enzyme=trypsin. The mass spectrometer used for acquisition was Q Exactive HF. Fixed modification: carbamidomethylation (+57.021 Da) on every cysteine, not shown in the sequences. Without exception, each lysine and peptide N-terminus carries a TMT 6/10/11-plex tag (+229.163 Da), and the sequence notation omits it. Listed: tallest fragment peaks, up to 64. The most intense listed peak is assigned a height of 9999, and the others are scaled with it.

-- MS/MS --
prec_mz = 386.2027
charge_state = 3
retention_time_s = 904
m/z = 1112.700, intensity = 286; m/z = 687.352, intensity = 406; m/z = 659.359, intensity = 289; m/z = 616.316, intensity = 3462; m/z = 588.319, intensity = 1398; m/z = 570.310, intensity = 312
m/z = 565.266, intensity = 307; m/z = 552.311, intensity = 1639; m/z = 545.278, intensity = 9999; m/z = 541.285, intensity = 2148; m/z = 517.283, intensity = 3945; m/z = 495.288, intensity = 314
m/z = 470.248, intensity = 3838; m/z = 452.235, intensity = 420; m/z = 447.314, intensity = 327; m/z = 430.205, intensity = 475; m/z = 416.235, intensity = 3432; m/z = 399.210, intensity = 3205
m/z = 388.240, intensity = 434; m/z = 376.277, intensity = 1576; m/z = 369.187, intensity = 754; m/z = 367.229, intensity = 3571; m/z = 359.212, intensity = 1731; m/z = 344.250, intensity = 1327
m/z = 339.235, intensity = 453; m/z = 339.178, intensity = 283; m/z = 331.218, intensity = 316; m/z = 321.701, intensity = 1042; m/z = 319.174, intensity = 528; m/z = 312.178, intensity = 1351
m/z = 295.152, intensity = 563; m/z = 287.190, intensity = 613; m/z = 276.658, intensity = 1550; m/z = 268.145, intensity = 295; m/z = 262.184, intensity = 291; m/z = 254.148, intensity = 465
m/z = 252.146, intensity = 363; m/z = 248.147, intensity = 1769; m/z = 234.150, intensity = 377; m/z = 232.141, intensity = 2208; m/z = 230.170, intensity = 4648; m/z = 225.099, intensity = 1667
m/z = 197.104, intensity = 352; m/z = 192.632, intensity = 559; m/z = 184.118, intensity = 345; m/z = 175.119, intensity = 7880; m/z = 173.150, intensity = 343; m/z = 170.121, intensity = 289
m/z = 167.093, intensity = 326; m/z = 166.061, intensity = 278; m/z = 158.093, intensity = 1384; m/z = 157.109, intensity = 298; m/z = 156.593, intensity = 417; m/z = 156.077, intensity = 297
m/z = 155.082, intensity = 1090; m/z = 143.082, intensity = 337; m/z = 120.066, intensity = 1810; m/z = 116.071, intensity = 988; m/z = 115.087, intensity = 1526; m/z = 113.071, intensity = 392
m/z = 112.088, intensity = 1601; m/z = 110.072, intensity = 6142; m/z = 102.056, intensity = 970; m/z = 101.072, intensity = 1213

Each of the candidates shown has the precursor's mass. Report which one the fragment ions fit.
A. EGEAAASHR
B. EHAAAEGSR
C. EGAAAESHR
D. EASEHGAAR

A, i.e. EGEAAASHR. Match counts for b and y ions: 11 for A, 3 for B, 6 for C and 3 for D.

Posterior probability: 0.99
Labelled peaks: imm(E) at 102.06, imm(H) at 110.07, imm(R-NH3) at 112.09, int. AA-CO at 115.09, int. AA at 143.08, y2^2+ at 156.59, y1-H2O at 157.11, y1-NH3 at 158.09, y1 at 175.12, int. SH-CO at 197.10, int. SH at 225.10, intact tag at 230.17, y2-NH3 at 295.15, y2 at 312.18, a1 at 331.22, b1 at 359.21, a2 at 388.24, y3 at 399.21, b2 at 416.24, y4-H2O at 452.24, y4 at 470.25, a3 at 517.28, y5 at 541.29, b3 at 545.28, a4 at 588.32, b4 at 616.32, a5 at 659.36, b5 at 687.35